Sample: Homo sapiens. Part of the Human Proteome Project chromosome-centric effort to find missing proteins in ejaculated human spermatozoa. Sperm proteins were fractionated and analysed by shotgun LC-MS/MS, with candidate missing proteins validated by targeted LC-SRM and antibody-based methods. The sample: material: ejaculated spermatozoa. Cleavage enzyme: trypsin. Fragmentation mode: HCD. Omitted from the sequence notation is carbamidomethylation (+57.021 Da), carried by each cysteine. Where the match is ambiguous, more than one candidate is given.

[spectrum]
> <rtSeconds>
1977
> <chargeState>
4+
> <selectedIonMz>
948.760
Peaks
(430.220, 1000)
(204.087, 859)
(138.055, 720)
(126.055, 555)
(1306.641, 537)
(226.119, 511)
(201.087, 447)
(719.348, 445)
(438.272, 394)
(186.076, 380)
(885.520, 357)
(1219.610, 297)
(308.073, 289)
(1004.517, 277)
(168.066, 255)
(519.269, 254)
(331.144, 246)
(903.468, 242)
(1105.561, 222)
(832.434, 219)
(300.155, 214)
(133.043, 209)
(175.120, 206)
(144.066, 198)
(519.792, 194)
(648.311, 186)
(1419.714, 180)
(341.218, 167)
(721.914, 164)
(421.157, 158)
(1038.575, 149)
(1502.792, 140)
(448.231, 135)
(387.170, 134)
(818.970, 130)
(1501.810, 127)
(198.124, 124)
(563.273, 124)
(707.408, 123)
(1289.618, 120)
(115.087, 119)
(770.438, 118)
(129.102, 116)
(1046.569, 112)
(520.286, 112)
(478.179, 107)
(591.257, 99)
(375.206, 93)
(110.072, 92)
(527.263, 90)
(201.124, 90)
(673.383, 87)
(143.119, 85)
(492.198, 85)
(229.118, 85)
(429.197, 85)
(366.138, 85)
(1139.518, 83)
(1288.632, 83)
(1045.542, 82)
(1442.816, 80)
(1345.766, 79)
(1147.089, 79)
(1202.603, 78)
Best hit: AEVEPQPQPEPTPVREEIKPPPPPLPPHPATPPPK picked at isotope +1
Reliability: high
Molecular formula: C175H272N44O50; Monoisotopic mass: 3790.0094 Da; Share of listed intensity explained: 20%; Protein: Glyceraldehyde-3-phosphate dehydrogenase, testis-specific (GAPDHS, O14556); Species: Homo sapiens
What each peak is:
110.072	H immonium
129.102	y1-H2O
201.087	b2
300.155	b3
341.218	y3
429.197	b4
438.272	y4
519.792	y10 2+
673.383	y13 2+
707.408	y7
721.914	y14 2+
770.438	y15 2+
818.970	y16 2+
1038.575	y10
1046.569	y29 3+
1345.766	y13
1442.816	y14